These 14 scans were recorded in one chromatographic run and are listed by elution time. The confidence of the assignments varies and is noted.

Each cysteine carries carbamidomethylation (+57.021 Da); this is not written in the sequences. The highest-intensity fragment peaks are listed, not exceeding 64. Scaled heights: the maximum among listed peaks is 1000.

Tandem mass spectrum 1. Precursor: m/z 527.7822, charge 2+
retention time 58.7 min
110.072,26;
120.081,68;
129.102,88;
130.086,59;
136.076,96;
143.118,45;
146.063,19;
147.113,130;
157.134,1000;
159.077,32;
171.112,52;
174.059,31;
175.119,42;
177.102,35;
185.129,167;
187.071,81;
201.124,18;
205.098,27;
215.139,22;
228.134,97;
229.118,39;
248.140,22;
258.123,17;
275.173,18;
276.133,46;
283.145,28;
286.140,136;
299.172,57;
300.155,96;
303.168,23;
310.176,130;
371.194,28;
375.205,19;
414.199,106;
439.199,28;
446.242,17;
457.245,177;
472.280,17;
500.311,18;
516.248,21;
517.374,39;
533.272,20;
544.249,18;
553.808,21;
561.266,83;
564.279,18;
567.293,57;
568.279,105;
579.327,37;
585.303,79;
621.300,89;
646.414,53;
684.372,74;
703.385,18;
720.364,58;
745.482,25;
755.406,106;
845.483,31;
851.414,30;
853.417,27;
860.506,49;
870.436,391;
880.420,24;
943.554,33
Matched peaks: 147.11 [y1 +K]; 310.18 [y2 +Y]; 457.25 [y3 +F]; 585.30 [y4 +Q]; 684.37 [y5 +V]; 755.41 [y6 +A]; 870.44 [y7 +D]; 185.13 [b2 +AI]; 300.16 [b3 +D]; 371.19 [b4 +A]; 129.10 [y1-H2O]; 130.09 [y1-NH3]; 567.29 [y4-H2O]; 568.28 [y4-NH3]; 853.42 [y7-NH3]; 157.13 [a2]; 143.12 [internal AV-CO]; 159.08 [internal DA-CO]; 171.11 [internal AV]; 187.07 [internal DA]; 201.12 [internal ID-CO]; 228.13 [internal VQ]; 229.12 [internal ID]; 248.14 [internal QF-CO]; 276.13 [internal QF]; 286.14 [internal DAV]; 299.17 [internal AVQ]; 375.21 [internal VQF]; 414.20 [internal DAVQ]; 439.20 [internal QFY]; 446.24 [internal AVQF]; 120.08 [Imm-F]; 136.08 [Imm-Y]
Assignment: AIDAVQFYK [99%]
Backbone bonds with an ion: 7 of 8

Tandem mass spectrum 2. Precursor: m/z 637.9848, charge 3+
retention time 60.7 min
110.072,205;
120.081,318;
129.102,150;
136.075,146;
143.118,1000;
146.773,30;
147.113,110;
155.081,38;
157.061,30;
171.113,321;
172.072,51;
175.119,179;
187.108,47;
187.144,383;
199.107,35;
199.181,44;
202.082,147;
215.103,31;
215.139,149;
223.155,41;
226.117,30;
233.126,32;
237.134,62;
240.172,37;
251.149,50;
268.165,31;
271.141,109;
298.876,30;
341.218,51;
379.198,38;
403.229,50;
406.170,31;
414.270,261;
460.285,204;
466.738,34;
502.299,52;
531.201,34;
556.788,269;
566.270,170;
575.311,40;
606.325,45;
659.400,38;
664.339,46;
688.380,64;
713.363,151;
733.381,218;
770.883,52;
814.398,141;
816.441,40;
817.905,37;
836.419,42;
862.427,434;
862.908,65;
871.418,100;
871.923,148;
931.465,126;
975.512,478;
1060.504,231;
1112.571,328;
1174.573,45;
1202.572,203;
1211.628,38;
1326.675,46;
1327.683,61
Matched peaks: 175.12 [y1 +R]; 460.29 [y4 +SVV]; 575.31 [y5 +D]; 733.38 [y7 +SA]; 862.43 [y8 +E]; 975.51 [y9 +L]; 1112.57 [y10 +H]; 556.79 [y10^2]; 1211.63 [y11 +V]; 606.33 [y11^2]; 1326.68 [y12 +D]; 713.36 [y13^2 +V]; 770.88 [y14^2 +D]; 814.40 [y15^2 +S]; 871.42 [y16^2 +N]; 171.11 [b2 +GL]; 862.91 [y16-NH3^2]; 143.12 [a2]; 187.11 [internal SV]; 202.08 [internal NS]; 215.10 [internal DV]; 223.16 [internal HL-CO]; 237.13 [internal VH]; 251.15 [internal HL]; 110.07 [Imm-H]; 871.92 [y16^2 iso1]; 1327.68 [y12 iso1]
Assignment: GLNSDVDVHLESADSVVR [99%]
Backbone bonds with an ion: 13 of 17

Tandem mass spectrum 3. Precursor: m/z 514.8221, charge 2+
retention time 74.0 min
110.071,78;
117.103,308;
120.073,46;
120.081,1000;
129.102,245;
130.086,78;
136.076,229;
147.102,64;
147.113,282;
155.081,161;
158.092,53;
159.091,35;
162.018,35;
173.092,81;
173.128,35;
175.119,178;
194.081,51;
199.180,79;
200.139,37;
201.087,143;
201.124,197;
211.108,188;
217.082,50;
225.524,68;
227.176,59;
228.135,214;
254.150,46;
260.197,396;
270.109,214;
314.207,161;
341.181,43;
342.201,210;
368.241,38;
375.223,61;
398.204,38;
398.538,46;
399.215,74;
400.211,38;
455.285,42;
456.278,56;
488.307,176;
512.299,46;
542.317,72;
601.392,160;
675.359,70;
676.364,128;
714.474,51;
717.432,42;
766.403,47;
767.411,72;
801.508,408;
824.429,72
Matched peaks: 147.11 [y1 +K]; 260.20 [y2 +I]; 375.22 [y3 +D]; 488.31 [y4 +L]; 601.39 [y5 +L]; 714.47 [y6 +L]; 801.51 [y7 +S]; 228.14 [b2 +VQ]; 129.10 [y1-H2O]; 130.09 [y1-NH3]; 456.28 [y8-H2O^2]; 211.11 [b2-NH3]; 200.14 [a2]; 314.21 [internal SLL]; 342.20 [internal LLD]; 455.29 [internal LLLD]
Assignment: VQSLLLDIK [99%]
Backbone bonds with an ion: 7 of 8

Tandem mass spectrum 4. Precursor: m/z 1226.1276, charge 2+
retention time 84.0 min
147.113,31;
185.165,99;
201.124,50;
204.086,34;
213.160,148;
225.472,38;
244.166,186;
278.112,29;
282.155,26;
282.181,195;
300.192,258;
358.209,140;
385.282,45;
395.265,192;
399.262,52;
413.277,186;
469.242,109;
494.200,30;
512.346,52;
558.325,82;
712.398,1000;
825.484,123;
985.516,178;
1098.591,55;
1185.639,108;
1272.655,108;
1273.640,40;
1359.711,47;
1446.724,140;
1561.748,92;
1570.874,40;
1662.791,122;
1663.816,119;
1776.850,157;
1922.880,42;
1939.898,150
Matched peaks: 147.11 [y1 +K]; 244.17 [y2 +P]; 358.21 [y3 +N]; 558.33 [y5 +SL]; 712.40 [y7 +PG]; 825.48 [y8 +L]; 985.52 [y9 +C]; 1098.59 [y10 +L]; 1185.64 [y11 +S]; 1272.66 [y12 +S]; 1446.72 [y14 +SS]; 1561.75 [y15 +D]; 1662.79 [y16 +T]; 1776.85 [y17 +N]; 1939.90 [y18 +Y]; 213.16 [b2 +LV]; 300.19 [b3 +S]; 413.28 [b4 +L]; 512.35 [b5 +V]; 1922.88 [y18-NH3]; 282.18 [b3-H2O]; 395.27 [b4-H2O]; 185.17 [a2]; 385.28 [a4]; 201.12 [internal SL]; 278.11 [internal YN]; 399.26 [internal VSLV]; 469.24 [internal PGSLN]
Assignment: LVSLVYNTDSSSSLCLPGSLNPK [99%]
Backbone bonds with an ion: 18 of 22

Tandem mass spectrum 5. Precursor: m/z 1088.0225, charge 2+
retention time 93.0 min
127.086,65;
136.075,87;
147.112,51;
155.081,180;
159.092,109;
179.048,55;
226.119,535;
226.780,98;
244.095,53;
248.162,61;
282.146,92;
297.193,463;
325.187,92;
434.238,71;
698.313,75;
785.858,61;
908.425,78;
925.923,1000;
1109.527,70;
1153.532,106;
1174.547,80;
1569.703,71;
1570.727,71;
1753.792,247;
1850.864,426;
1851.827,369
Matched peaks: 147.11 [y1 +K]; 248.16 [y2 +T]; 434.24 [y3 +W]; 1153.53 [y10]; 1569.70 [y14]; 1753.79 [y16 +PS]; 1850.86 [y17 +P]; 925.92 [y17^2]; 155.08 [b2 +GP]; 226.12 [b3 +A]; 325.19 [b4 +V]; 127.09 [a2]; 297.19 [a4]; 244.10 [internal GDA]; 282.15 [internal PPS]; 159.09 [Imm-W]
Assignment: GPAVPPSPFGDAFSGPEMWTK [90%]
Backbone bonds with an ion: 9 of 20

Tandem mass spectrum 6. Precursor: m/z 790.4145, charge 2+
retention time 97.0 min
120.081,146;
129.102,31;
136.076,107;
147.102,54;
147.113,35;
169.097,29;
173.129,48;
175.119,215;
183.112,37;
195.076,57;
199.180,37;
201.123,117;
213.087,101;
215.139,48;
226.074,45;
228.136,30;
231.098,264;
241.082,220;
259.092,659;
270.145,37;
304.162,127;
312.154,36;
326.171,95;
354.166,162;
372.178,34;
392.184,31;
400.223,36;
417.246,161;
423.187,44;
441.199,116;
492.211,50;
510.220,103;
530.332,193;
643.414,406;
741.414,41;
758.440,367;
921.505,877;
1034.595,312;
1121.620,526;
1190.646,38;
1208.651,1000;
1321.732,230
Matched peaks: 175.12 [y1 +R]; 304.16 [y2 +E]; 417.25 [y3 +I]; 530.33 [y4 +L]; 643.41 [y5 +I]; 758.44 [y6 +D]; 921.51 [y7 +Y]; 1034.60 [y8 +L]; 1121.62 [y9 +S]; 1208.65 [y10 +S]; 1321.73 [y11 +I]; 259.09 [b2 +EE]; 372.18 [b3 +I]; 400.22 [y3-NH3]; 741.41 [y6-NH3]; 1190.65 [y10-H2O]; 241.08 [b2-H2O]; 354.17 [b3-H2O]; 441.20 [b4-H2O]; 231.10 [a2]; 173.13 [internal IS-CO]; 183.11 [internal IS-H2O]; 201.12 [internal IS]; 392.18 [internal LYD]; 136.08 [Imm-Y]
Assignment: EEISSLYDILIER [99%]
Backbone bonds with an ion: 11 of 12

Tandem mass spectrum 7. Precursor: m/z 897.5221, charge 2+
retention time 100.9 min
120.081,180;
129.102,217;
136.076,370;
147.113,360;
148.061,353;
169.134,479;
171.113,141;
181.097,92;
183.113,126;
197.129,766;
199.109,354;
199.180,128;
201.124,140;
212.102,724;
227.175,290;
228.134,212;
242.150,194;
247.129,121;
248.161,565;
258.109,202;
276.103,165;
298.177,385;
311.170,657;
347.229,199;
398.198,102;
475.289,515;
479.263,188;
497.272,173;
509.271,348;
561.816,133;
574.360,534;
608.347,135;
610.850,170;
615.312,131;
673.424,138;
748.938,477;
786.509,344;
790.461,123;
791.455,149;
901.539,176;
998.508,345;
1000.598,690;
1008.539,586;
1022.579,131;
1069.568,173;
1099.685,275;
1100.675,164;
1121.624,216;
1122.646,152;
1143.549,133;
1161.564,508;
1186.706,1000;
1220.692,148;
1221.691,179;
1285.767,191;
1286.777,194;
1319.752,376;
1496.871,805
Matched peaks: 147.11 [y1 +K]; 248.16 [y2 +T]; 347.23 [y3 +V]; 475.29 [y4 +Q]; 574.36 [y5 +V]; 673.42 [y6 +V]; 786.51 [y7 +L]; 901.54 [y8 +D]; 1000.60 [y9 +V]; 1099.69 [y10 +V]; 1186.71 [y11 +S]; 1285.77 [y12 +V]; 1496.87 [y14 +PN]; 748.94 [y14^2]; 197.13 [b2 +VP]; 298.18 [b3 +T]; 509.27 [b5 +PN]; 608.35 [b6 +V]; 1008.54 [b10]; 1121.62 [b11 +L]; 1220.69 [b12 +V]; 1319.75 [b13 +V]; 129.10 [y1-H2O]; 790.46 [y15-H2O^2]; 169.13 [a2]; 171.11 [internal PT-CO]; 181.10 [internal PT-H2O]; 183.11 [internal VT-H2O]; 199.11 [internal PT]; 201.12 [internal VT]; 212.10 [internal PN]; 228.13 [internal VQ]; 311.17 [internal PNV]; 497.27 [internal PNVSV]; 1221.69 [b12 iso1]; 1286.78 [y12 iso1]
Assignment: VPTPNVSVVDLVVQVTK [98%]
Backbone bonds with an ion: 14 of 16

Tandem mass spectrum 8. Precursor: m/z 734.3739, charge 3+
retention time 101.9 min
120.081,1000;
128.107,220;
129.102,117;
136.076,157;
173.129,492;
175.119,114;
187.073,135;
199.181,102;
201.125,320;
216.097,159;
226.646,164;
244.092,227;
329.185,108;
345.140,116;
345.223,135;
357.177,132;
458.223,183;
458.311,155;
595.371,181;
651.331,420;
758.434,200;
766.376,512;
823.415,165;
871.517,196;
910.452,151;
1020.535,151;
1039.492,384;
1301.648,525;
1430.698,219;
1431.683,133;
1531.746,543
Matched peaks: 175.12 [y1 +R]; 345.22 [y3 +GI]; 458.31 [y4 +L]; 595.37 [y5 +H]; 758.43 [y6 +Y]; 871.52 [y7 +L]; 1301.65 [y11]; 651.33 [y11^2]; 1430.70 [y12 +E]; 1531.75 [y13 +T]; 766.38 [y13^2]; 201.13 [b2 +VT]; 173.13 [a2]; 187.07 [internal GE]; 216.10 [internal TGG]; 244.09 [internal GGE]; 345.14 [internal TGGE]; 357.18 [internal GGEL]; 136.08 [Imm-Y]
Assignment: VTGGELITEGEDELYHLGIR [99%]
Backbone bonds with an ion: 10 of 19

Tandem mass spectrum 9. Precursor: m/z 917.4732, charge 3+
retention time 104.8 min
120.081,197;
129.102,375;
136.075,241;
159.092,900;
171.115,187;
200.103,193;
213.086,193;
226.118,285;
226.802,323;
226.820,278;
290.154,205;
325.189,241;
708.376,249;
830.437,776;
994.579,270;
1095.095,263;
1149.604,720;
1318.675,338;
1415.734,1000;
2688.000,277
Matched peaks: 830.44 [y7]; 1318.68 [y12]; 1415.73 [y13 +P]; 708.38 [y13^2]; 1149.60 [b10]; 129.10 [y1-H2O]; 171.12 [internal AV]; 200.10 [internal AQ]; 213.09 [internal PD]; 226.12 [internal PGA]; 325.19 [internal LNP]; 120.08 [Imm-F]; 136.08 [Imm-Y]; 159.09 [Imm-W]
Assignment: YEGKPYLAQVWPGAVNFPDFLNPK [60%]

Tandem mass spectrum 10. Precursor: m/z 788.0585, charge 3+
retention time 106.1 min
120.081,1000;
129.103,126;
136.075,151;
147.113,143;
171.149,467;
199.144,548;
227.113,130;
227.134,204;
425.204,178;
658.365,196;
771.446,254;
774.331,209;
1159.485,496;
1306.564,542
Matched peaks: 147.11 [y1 +K]; 425.20 [y3 +YD]; 774.33 [y6 +DAY]; 1159.49 [y10]; 1306.56 [y11 +F]; 199.14 [b2 +VV]; 658.37 [b7]; 771.45 [b8 +L]; 129.10 [y1-H2O]; 171.15 [a2]; 120.08 [Imm-F]; 136.08 [Imm-Y]
Assignment: VVITGMGLVSVFGNDVDAYYDK [90%]
Backbone bonds with an ion: 8 of 21

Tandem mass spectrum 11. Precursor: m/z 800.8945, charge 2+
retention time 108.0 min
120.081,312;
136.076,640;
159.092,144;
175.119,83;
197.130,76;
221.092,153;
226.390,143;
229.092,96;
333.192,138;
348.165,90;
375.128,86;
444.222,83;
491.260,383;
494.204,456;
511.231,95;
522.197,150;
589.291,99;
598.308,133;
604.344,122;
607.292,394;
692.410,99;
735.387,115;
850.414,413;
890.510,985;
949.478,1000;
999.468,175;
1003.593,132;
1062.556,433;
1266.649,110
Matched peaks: 333.19 [y2 +WK]; 491.26 [y4 +GT]; 604.34 [y5 +I]; 735.39 [y6 +M]; 850.41 [y7 +D]; 949.48 [y8 +V]; 1062.56 [y9 +I]; 221.09 [b2 +YG]; 375.13 [b4-NH3]; 522.20 [b5-NH3]; 229.09 [internal GGN]; 120.08 [Imm-F]; 136.08 [Imm-Y]; 159.09 [Imm-W]
Assignment: YGGNFIVDMIGTWK [99%]
Backbone bonds with an ion: 8 of 13
Likely co-fragmented peptide: TSSSDHLSLALTAIIPTAIGIYR, charge 3, m/z 800.77; its peaks: 175.12 [y1]; 692.41 [y6]; 890.51 [y8]; 999.47 [b10]; 1003.59 [y9]

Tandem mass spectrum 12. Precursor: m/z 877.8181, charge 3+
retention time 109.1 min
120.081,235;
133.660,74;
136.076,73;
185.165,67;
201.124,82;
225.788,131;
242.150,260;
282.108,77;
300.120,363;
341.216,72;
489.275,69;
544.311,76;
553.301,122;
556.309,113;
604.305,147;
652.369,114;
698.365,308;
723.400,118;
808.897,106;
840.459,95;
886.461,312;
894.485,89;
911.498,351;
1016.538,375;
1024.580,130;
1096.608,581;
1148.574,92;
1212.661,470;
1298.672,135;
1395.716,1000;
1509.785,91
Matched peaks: 553.30 [y5]; 652.37 [y6 +V]; 723.40 [y7 +A]; 886.46 [y8 +Y]; 1096.61 [y10 +PL]; 1298.67 [y12 +SD]; 1395.72 [y13 +P]; 698.37 [y13^2]; 242.15 [b3 +GAI]; 341.22 [b4 +V]; 840.46 [b10]; 911.50 [b11 +A]; 1024.58 [b12 +I]; 894.49 [b11-NH3]; 282.11 [internal PSD-H2O]; 300.12 [internal PSD]; 544.31 [internal PLYAV]; 136.08 [Imm-Y]
Assignment: GAIVNIGSGAAIVIPSDPLYAVYAATK [90%]
Backbone bonds with an ion: 12 of 26

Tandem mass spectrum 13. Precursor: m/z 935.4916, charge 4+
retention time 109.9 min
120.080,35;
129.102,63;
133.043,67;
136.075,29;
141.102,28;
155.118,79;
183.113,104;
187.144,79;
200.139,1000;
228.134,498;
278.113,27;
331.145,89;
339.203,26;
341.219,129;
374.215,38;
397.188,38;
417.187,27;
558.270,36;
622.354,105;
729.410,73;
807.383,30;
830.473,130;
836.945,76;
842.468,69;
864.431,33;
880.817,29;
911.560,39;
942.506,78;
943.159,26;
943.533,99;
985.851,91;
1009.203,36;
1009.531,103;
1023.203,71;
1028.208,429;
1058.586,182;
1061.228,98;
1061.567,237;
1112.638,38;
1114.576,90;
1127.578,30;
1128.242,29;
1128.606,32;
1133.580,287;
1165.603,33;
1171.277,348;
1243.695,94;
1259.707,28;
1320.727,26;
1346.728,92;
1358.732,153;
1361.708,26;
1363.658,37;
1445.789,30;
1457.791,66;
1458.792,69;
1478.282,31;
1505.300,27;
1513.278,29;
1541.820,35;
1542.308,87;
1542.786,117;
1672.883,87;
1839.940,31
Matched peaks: 374.22 [y4]; 830.47 [y8]; 1058.59 [y10 +DI]; 1243.70 [y12 +GK]; 622.35 [y12^2]; 1358.73 [y13 +D]; 1457.79 [y14 +V]; 729.41 [y14^2]; 1672.88 [y16 +SQ]; 836.95 [y16^2]; 942.51 [y26^3]; 1513.28 [y28^2 +AE]; 1009.20 [y28^3]; 1541.82 [y29^2 +G]; 1028.21 [y29^3]; 1061.23 [y30^3 +V]; 1114.58 [y31^3 +C]; 1133.58 [y32^3 +G]; 1171.28 [y33^3 +L]; 228.13 [b2 +NI]; 341.22 [b3 +L]; 558.27 [b5 +GC]; 200.14 [a2]; 331.15 [internal LGC]; 133.04 [Imm-C(cam)]; 1009.53 [y28^3 iso1]; 1061.57 [y30^3 iso1]; 1458.79 [y14 iso1]
Assignment: NILGCVGAEADDDRIQLLLSQVDGKDITELIAAGR [90%]
Backbone bonds with an ion: 14 of 34

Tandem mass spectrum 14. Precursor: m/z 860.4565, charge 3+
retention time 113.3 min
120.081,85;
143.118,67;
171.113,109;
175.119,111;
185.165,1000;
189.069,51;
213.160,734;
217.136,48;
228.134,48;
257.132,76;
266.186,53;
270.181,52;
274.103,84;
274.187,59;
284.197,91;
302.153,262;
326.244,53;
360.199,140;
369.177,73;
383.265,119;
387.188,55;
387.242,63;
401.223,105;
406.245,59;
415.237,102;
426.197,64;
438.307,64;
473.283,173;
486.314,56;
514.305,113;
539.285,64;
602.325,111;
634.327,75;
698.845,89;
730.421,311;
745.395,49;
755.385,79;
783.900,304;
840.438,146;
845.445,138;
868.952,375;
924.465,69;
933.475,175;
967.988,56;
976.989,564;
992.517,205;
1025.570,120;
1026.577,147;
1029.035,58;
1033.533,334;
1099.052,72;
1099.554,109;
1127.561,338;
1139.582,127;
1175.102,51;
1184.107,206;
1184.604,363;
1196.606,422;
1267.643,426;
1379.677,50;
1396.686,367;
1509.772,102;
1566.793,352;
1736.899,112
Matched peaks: 175.12 [y1 +R]; 360.20 [y3 +GQ]; 473.28 [y4 +L]; 602.33 [y5 +E]; 730.42 [y6 +K]; 845.45 [y7 +D]; 992.52 [y8 +F]; 1139.58 [y9 +F]; 1196.61 [y10 +G]; 1267.64 [y11 +A]; 634.33 [y11^2]; 1396.69 [y12 +E]; 698.85 [y12^2]; 1509.77 [y13 +L]; 755.39 [y13^2]; 1566.79 [y14 +G]; 783.90 [y14^2]; 840.44 [y15^2 +L]; 1736.90 [y16 +G]; 868.95 [y16^2]; 933.48 [y17^2 +E]; 976.99 [y18^2 +S]; 1033.53 [y19^2 +L]; 1099.05 [y20^2 +M]; 1127.56 [y21^2 +G]; 1184.11 [y22^2 +L]; 213.16 [b2 +VI]; 326.24 [b3 +L]; 383.27 [b4 +G]; 514.31 [b5 +M]; 924.47 [y17-H2O^2]; 967.99 [y18-H2O^2]; 1175.10 [y22-H2O^2]; 185.17 [a2]; 486.31 [a5]; 143.12 [internal LG-CO]; 171.11 [internal LG]; 189.07 [internal GM]; 228.13 [internal GLG]; 274.10 [internal SEG]; 284.20 [internal ILG]; 302.15 [internal LGM]; 387.19 [internal LSEG]; 415.24 [internal ILGM]; 120.08 [Imm-F]; 1099.55 [y20^2 iso1]; 1184.60 [y22^2 iso1]
Assignment: VILGMLSEGLGLEAGFFDKELGQR [99%]
Backbone bonds with an ion: 21 of 23

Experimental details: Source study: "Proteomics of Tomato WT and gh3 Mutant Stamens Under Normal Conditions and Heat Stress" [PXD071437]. The sample derives from Solanum lycopersicum. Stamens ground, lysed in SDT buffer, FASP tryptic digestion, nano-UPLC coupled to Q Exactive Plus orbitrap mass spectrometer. Sample details: strain: Micro-Tom; material: stamens from 10 mm floral buds. The protein sample was treated with trypsin for digestion.